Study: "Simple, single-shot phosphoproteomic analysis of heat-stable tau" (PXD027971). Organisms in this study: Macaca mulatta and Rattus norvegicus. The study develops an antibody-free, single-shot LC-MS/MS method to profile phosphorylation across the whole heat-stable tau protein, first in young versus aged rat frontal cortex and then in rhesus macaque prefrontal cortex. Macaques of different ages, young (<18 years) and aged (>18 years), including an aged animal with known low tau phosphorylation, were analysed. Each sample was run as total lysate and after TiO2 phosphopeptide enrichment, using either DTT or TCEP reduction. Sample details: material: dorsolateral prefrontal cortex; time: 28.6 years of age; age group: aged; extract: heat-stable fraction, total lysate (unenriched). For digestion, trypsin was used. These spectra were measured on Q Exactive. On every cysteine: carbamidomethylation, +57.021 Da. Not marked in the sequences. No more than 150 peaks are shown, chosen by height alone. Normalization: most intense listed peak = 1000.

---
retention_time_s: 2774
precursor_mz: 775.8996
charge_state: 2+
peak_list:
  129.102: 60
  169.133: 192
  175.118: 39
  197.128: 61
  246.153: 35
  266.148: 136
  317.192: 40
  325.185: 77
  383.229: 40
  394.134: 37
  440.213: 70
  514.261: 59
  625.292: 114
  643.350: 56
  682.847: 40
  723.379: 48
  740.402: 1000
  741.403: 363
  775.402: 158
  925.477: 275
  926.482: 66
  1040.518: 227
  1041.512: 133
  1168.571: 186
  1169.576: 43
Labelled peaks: 175.12 = y(1), 246.15 = y(2), 317.19 = y(3), 643.35 = y(6), 740.40 = y(7), 925.48 = y(9), 1040.52 = y(10), 1168.57 = y(11), 682.85 = y(13)^2, 383.23 = b(4), 723.38 = y(7)-NH3, 266.15 = b(3)-H2O, 169.13 = internal PV-CO, 197.13 = internal PV, 325.19 = internal PVQ, 440.21 = internal PVQD, 625.29 = internal PVQDGQ, 741.40 = y(7) 13C, 926.48 = y(9) 13C, 1041.51 = y(10) 13C, 1169.58 = y(11) 13C
Interpretation: VSPVQDGQPPQTAAR
Conf.: 99%
Modified residues: none; Formula: C65H107N21O23; Order not shown by the fragments: V1-S2, P3-V4, G7-Q8, P10-T12